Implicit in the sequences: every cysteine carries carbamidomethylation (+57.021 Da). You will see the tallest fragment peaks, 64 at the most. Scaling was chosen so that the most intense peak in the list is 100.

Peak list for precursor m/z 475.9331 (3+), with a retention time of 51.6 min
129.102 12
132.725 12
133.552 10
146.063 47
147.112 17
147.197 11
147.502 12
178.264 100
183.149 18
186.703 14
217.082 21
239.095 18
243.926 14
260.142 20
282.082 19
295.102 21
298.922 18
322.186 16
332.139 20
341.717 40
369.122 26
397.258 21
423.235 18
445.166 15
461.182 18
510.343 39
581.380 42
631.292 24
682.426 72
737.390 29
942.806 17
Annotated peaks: 147.112 is y1, 397.258 is y3, 510.343 is y4, 581.380 is y5, 682.426 is y6, 341.717 is y6(2+), 332.139 is b2, 461.182 is b3, 631.292 is b5, 129.102 is y1-18, 322.186 is int. ALH, 423.235 is int. TALH
Suggested sequence: [Carbamyl]-CKELGITALHIK
Chance of being right: 80%
Could also be: CK[Carbamyl]ELGITALHIK (10%)
The fragments leave the site open.
Protein: Small ribosomal subunit protein uS11 (Rps14, P62264)
Position in protein: 85-96
Organism: Mus musculus
Precursor neutral mass: 1424.777 Da

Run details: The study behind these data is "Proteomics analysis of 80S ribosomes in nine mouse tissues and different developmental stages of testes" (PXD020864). The sample derives from Mus musculus. 80S monosomes isolated; proteins extracted in urea buffer, trypsin digested, desalted on tC18 Sep-Pak; nanoLC (Easy-nLC 1200, PepMap C18 trap and 25 cm analytical column) coupled to Orbitrap Fusion Lumos. Recorded for this sample: material: brain; time: adult; extract: 80S ribosome (monosome) proteins. Proteins were subjected to digestion with trypsin. Recorded with HCD fragmentation (instrument: Orbitrap Fusion Lumos).